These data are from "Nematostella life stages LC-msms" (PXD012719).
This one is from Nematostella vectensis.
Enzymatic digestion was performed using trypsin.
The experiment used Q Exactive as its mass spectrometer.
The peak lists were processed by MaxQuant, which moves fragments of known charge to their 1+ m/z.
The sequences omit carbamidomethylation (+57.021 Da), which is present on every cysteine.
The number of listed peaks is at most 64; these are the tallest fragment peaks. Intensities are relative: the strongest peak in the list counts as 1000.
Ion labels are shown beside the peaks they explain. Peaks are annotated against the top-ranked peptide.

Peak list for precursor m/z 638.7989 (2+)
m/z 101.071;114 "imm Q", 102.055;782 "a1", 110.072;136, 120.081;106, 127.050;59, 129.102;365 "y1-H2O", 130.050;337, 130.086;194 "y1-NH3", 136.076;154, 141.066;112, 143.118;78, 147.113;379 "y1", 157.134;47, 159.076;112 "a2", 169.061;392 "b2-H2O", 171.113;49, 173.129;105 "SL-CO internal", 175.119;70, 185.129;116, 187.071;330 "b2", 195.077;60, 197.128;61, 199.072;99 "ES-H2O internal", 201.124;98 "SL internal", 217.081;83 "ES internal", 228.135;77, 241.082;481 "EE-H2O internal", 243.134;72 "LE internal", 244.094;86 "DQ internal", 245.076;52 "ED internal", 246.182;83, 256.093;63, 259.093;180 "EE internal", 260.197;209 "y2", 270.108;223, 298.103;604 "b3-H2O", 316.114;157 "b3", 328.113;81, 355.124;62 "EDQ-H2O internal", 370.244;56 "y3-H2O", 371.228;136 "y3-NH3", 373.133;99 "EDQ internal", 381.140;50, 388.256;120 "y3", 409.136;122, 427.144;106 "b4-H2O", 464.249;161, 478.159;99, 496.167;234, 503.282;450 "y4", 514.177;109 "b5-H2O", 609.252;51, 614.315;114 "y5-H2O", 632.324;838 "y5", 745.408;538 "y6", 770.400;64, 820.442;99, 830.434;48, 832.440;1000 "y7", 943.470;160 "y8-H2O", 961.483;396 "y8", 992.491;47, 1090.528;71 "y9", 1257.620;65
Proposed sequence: EGEESLEDQLK
Conf.: confident, 99%
Other contenders: none close
Modified residues: none
Theoretical neutral mass: 1275.5830 Da
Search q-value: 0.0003
Protein: peptidylprolyl isomerase (NEMVEDRAFT_v1g129106, A7SRS8)
Location: 74-84
Taxon: Nematostella vectensis
Order taken from the database: E1-G2